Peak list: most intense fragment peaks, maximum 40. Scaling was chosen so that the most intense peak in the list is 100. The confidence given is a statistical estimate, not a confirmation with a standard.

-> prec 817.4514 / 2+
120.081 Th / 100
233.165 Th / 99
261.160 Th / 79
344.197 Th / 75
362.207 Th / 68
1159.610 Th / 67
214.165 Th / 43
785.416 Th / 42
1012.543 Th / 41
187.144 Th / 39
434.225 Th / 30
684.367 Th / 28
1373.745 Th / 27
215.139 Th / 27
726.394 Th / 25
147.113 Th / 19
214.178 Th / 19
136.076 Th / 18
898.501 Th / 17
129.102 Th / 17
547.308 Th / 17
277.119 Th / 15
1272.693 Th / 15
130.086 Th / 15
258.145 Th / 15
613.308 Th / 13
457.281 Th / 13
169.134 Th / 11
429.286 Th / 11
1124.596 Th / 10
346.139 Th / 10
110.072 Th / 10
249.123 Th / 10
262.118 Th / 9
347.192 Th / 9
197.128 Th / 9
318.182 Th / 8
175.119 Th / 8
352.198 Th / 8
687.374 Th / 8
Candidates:
#1 FLTIFNLTHISAEK, probability 99%
Modified residues: none; Chemical formula: C77H120N18O21; Calculated mass: 1632.8875 Da; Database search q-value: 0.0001; Protein: Genetic suppressor element 1 (GSE1, Q14687); Residues: 866-879; Taxon: Homo sapiens; Precursor neutral mass: 1632.888 Da; Order not shown by the fragments: F1-L2, A12-E13
Fragment annotation: 110.072 imm H | 120.081 imm F | 129.102 y1-18 | 130.086 y1-17 | 147.113 y1 | 187.144 internal LT-28 | 197.128 internal LT-18 | 215.139 internal LT | 233.165 a2 | 258.145 y2-18 | 261.160 b2 | 262.118 internal FN | 344.197 b3-18 | 347.192 y3 | 352.198 internal LTH | 362.207 b3 | 434.225 y4 | 457.281 b4-18 | 547.308 y5 | 684.367 y6 | 687.374 y12^2+ | 785.416 y7 | 898.501 y8 | 1012.543 y9 | 1159.610 y10 | 1272.693 y11 | 1373.745 y12

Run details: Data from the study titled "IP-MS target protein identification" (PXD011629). Sample conditions: material: SDS-PAGE gel band of immunoprecipitate; treatment: immunoprecipitation with monoclonal antibody; extract: antibody pull-down, in-gel digest. The protease used was trypsin. Fragmentation was carried out by HCD.